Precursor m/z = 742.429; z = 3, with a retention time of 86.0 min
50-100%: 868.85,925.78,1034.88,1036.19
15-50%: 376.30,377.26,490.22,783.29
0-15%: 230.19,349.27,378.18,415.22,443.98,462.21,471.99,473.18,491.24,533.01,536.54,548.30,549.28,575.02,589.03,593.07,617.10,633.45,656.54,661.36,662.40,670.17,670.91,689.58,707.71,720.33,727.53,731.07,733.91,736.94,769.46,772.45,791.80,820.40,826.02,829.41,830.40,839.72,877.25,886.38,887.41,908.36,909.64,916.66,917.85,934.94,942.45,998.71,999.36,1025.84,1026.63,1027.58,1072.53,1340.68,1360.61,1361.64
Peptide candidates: none found
Observed mass: 2224.265 Da

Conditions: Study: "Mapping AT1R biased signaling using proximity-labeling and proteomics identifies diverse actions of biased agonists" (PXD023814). The sample comes from Homo sapiens. The sample: material: cells (streptavidin-enriched proximity-labeled proteins); genotype: doxycycline-inducible AT1R-APEX overexpression; extract: biotin-streptavidin enrichment; method: TMT multiplexed labeling, Orbitrap. The digestion used trypsin. Precursors were fragmented using CID. The fragment scans are low resolution (about ±0.5 m/z).